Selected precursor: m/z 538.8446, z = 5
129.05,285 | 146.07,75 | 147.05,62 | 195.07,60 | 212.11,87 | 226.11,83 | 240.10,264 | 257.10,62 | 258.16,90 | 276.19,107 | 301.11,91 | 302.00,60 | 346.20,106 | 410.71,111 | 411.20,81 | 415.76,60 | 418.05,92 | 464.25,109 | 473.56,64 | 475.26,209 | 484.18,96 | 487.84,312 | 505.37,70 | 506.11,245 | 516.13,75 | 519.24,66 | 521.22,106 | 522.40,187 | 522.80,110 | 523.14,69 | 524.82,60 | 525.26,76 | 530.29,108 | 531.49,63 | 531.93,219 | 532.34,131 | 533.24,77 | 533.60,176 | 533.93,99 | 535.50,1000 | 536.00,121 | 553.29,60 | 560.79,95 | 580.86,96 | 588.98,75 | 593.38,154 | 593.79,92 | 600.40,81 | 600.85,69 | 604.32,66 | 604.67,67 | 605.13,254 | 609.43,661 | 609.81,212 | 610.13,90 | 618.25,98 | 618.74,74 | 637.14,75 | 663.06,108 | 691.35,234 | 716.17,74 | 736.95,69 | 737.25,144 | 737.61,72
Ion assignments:
ion	m/z
y1-H2O or b2^2+	129.05
b2-NH3	240.10
b2	257.10
y2	276.19
b4-H2O	464.25
parent-H2O^5+	535.50
y5	604.32
y6	691.35
y20^3+	737.25
Suggested sequence: QQPQHSSSSNGVKM(+15.99)ENDESAKEEK, 99%
Calculated monoisotopic mass: 2689.1886 Da | Mass error: -0.7 ppm | Intensity explained: 26% | Bonds covered: 5 of 23 | Source protein: Myelin expression factor 2 (MYEF2, Q9P2K5) | Taxon: Homo sapiens | Measured neutral mass: 2689.187 Da | Residues the ladder does not order: P3-Q4, H5-E18, A20-E22, E23-K24

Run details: The specimen is from Homo sapiens. Protein cleavage by trypsin. Instrument and fragmentation method: Orbitrap Fusion Lumos, HCD. Fragment m/z values are accurate only to about 0.5.